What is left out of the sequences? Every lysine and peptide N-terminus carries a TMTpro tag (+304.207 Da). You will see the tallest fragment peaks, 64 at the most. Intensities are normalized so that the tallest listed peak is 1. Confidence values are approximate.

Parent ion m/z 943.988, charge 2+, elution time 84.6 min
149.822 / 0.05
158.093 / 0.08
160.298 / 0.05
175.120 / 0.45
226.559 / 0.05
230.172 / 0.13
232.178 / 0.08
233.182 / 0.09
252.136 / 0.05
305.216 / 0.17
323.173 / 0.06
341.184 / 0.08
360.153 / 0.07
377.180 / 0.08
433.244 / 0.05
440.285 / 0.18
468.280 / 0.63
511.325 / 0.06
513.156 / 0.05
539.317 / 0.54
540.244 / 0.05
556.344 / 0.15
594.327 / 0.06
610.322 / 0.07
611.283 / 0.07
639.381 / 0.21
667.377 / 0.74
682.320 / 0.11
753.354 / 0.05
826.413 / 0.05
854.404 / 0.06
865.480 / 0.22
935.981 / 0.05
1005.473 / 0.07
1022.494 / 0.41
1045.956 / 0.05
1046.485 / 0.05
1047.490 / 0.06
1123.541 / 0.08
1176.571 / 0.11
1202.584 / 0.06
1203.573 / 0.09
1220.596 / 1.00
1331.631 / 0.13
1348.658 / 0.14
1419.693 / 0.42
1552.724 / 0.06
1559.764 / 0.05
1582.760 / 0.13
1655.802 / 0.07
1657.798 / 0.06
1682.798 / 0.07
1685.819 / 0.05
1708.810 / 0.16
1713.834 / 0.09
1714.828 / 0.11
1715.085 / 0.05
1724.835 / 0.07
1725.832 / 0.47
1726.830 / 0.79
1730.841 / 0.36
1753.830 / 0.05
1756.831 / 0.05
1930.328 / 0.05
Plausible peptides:
#1 YAQPTPATAAAYSDR [confident, 99%]
Modified residues: only the fixed ones
Molecular formula: C77[13C]7H128N20[15N]2O27
Share of listed intensity explained: 61%
Cleavages seen: 12 of 14
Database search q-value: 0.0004
Residues whose order the peaks leave open: P6-A7, S13-D14
Peak assignments: 175.120: y1 +R, 377.180: y3 +SD, 540.244: y4 +Y, 611.283: y5 +A, 682.320: y6 +A, 753.354: y7 +A, 854.404: y8 +T, 1022.494: y10 +PA, 1123.541: y11 +T, 1220.596: y12 +P, 1348.658: y13 +Q, 1419.693: y14 +A, 468.280: b1 +Y, 539.317: b2 +A, 667.377: b3 +Q, 865.480: b5 +PT, 158.093: y1-NH3, 360.153: y3-NH3, 1005.473: y10-NH3, 1202.584: y12-H2O, 1203.573: y12-NH3, 1331.631: y13-NH3, 440.285: a1, 511.325: a2, 639.381: a3, 341.184: internal-PATA, 305.216: cleaved tag

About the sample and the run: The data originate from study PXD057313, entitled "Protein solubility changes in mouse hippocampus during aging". Sample organism: Mus musculus. Sample conditions: run type: fraction series; material: hippocampus; fraction: 34. Peptides were generated by digestion with trypsin. The mass spectrometer used was Orbitrap Exploris 480, with HCD as the fragmentation method.